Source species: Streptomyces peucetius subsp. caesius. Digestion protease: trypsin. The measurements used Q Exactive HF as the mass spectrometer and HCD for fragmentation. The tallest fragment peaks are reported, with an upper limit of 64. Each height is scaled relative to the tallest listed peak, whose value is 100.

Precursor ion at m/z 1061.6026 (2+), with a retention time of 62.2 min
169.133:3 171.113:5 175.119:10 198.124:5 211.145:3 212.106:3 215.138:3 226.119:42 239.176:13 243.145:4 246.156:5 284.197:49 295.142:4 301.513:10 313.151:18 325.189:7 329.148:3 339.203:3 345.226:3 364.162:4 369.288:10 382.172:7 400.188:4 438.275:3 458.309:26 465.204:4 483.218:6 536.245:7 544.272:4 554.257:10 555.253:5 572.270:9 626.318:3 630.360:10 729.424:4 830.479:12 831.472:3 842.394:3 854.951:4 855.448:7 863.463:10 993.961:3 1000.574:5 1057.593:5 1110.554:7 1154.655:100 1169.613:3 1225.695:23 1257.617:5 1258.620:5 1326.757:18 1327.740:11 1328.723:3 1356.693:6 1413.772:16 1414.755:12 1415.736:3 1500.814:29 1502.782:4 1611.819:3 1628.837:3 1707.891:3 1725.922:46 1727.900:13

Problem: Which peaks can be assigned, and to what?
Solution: 171.113 b2, 175.119 y1, 198.124 int. PQ-CO, 211.145 int. LP, 215.138 int. IT, 226.119 int. PQ, 246.156 y2, 284.197 b3, 295.142 int. PQS-H2O, 313.151 int. PQS, 325.189 int. PGGI, 339.203 int. LPQ, 345.226 y3, 458.309 y4, 572.270 int. PQSSTA, 630.360 y6, 729.424 y7, 830.479 y8, 854.951 y18-NH3²⁺, 855.448 y18-NH3²⁺ isotope, 863.463 y18²⁺, 1000.574 y10, 1057.593 y11, 1154.655 y12, 1225.695 y13, 1326.757 y14, 1413.772 y15, 1500.814 y16, 1611.819 y17-NH3, 1628.837 y17, 1707.891 y18-H2O, 1725.922 y18

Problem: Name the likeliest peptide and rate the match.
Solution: LGLLPQSSTAPGGITVGDLVAR
Reliability: 0.99

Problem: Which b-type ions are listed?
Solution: b2 and b3.

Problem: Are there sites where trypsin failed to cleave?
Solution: Zero missed sites.

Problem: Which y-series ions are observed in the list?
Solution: y1, y2, y3, y4, y6, y7, y8, y10, y11, y12, y13, y14, y15, y16, y17 and y18.

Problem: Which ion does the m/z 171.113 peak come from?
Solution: For m/z 171.113, the assignment is b2: the first 2 residues (LG), charge 1+.